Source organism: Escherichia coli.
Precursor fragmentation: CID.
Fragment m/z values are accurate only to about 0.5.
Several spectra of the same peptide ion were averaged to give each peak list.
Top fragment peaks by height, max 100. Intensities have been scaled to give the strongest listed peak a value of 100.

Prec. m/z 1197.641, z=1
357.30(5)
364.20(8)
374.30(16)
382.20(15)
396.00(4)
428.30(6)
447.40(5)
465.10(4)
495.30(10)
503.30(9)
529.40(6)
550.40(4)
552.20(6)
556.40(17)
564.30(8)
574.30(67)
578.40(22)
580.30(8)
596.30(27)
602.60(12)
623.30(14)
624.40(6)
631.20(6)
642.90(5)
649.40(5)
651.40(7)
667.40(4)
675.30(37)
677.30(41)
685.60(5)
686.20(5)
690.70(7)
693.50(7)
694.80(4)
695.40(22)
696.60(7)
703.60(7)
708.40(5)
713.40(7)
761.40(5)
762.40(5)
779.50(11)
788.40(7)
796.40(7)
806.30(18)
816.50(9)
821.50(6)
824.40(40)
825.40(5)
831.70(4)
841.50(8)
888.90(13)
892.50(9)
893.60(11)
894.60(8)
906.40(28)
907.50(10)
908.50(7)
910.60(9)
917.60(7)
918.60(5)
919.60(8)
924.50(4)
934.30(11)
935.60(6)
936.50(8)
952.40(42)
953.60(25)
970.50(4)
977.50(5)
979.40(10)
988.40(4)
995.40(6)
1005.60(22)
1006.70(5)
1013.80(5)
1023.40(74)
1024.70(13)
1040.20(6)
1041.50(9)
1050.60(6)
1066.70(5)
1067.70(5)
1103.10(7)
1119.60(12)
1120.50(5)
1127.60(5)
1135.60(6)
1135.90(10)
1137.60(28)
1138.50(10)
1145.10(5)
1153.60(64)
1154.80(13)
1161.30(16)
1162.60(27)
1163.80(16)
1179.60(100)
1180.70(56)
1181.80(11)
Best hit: MLHLTVEQAR [almost certain, 99%]
Molecular formula: C51H88N16O15S | Calculated monoisotopic mass: 1196.6336 Da | Bond coverage: 7 of 9 | Protein: Nucleoside diphosphate kinase (ndk, P0A763) | Organism: Escherichia coli | Stretches of unproven order: M1-H3
Identified fragments:
374.30 → y3
382.20 → b3
495.30 → b4
503.30 → y4
578.40 → b5-H2O
596.30 → b5
677.30 → b6-H2O
695.40 → b6
696.60 → b6 M+1
806.30 → b7-H2O
816.50 → y7
824.40 → b7
825.40 → b7 M+1
952.40 → b8
1005.60 → b9-H2O
1006.70 → b9-H2O M+1
1023.40 → b9
1179.60 → precursor-H2O